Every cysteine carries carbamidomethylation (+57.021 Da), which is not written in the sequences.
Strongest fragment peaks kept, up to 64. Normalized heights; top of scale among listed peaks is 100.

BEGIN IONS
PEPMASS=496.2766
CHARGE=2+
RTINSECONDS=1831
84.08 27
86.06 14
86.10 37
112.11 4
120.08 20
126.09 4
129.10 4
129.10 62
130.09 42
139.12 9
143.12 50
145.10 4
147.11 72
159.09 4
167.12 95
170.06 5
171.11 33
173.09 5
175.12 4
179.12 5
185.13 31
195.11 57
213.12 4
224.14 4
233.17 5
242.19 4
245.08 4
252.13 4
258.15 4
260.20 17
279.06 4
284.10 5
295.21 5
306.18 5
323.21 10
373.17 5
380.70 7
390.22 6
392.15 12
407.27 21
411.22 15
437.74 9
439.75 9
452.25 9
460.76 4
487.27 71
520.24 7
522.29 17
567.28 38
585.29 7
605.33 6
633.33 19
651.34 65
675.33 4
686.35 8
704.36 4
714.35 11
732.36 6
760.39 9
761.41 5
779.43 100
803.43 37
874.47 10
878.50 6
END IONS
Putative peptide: (ac)-AVKEDFLK
Certainty: highly likely
Monoisotopic mass: 990.5386 Da; Bond coverage: 7 of 7; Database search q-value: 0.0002; Precursor neutral mass: 990.539 Da; Stretches of unproven order: none
Matched peaks: 84.08: K-NH3 immonium | 86.06: a1 | 86.10: L/I immonium | 120.08: F immonium | 129.10: y1-H2O | 130.09: y1-NH3 | 147.11: y1 | 185.13: a2 | 195.11: b2-H2O | 213.12: b2 | 242.19: y2-H2O | 245.08: int. ED | 258.15: int. KE | 260.20: y2 | 323.21: b3-H2O | 373.17: int. KED | 390.22: y6²⁺ | 392.15: int. EDF | 407.27: y3 | 439.75: y7²⁺ | 452.25: b4-H2O | 487.27: p-H2O²⁺ | 520.24: int. KEDF | 522.29: y4 | 567.28: b5-H2O | 585.29: b5 | 633.33: y5-H2O | 651.34: y5 | 704.36: a6 | 714.35: b6-H2O | 732.36: b6 | 779.43: y6 | 878.50: y7

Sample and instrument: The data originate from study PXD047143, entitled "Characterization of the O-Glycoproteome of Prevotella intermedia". Organism: Prevotella intermedia ATCC 25611 = DSM 20706. Sample conditions: strain: ATCC 25611. Digestion was done with trypsin. Tandem mass spectra were obtained on Orbitrap Fusion Lumos.